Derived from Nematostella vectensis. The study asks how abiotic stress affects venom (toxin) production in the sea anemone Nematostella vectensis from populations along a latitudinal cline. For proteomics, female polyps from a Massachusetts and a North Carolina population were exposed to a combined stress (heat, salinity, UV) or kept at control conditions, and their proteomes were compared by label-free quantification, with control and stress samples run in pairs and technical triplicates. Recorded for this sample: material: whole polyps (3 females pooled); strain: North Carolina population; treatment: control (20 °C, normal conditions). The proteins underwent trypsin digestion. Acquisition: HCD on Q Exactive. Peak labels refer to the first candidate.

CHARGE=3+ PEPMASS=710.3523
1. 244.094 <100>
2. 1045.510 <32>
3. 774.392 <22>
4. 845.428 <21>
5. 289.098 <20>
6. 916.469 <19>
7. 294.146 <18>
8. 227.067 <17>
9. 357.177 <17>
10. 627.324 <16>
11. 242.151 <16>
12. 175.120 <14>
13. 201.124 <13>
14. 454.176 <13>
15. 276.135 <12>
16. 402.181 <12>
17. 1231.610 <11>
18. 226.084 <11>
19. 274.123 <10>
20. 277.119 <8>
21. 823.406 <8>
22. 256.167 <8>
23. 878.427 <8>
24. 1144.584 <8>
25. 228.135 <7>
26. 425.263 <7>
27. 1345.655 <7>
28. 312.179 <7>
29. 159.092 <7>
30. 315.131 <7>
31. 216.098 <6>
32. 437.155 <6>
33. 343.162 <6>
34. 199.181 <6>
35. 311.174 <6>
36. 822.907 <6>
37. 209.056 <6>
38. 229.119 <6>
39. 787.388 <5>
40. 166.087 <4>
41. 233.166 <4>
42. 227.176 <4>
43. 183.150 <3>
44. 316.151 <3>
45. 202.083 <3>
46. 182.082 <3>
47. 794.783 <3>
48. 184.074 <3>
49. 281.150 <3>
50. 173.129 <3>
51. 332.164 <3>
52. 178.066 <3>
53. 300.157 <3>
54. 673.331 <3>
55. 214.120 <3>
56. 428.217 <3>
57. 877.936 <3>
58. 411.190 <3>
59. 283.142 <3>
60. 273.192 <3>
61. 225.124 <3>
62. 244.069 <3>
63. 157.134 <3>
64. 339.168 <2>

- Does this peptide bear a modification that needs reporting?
  Negative.

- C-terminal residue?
  That is arginine (R).

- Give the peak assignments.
  175.120 = y1 | 312.179 = y2 | 425.263 = y3 | 627.324 = y5 | 774.392 = y6 | 845.428 = y7 | 916.469 = y8 | 1045.510 = y9 | 1144.584 = y10 | 1231.610 = y11 | 1345.655 = y12 | 673.331 = y12(2+) | 787.388 = y14(2+) | 822.907 = y15(2+) | 244.094 = b2 | 357.177 = b3 | 877.936 = y16-18(2+) | 878.427 = y16-17(2+) | 226.084 = b2-18 | 227.067 = b2-17 | 339.168 = b3-18 | 216.098 = a2 | 184.074 = internal NS-18 | 201.124 = internal DL-28 | 202.083 = internal NS | 228.135 = internal LN | 229.119 = internal DL | 242.151 = internal QL | 300.157 = internal ADL | 315.131 = internal QAD | 316.151 = internal SVE | 343.162 = internal DLN | 428.217 = internal LQAD | 823.406 = y15(2+) isotope

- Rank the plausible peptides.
  DQLQADLNSVEAAFSDLHR, 0.99

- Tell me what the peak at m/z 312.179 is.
  The annotation at m/z 312.179 is y2, which stands for the last 2 residues (HR), charge 1+.

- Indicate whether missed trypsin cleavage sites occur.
  The peptide contains none.

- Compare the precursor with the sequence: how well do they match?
  +7.8 ppm, based on a calculated m/z of 710.3468.

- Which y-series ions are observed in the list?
  y1, y2, y3, y5, y6, y7, y8, y9, y10, y11, y12, y14 and y15.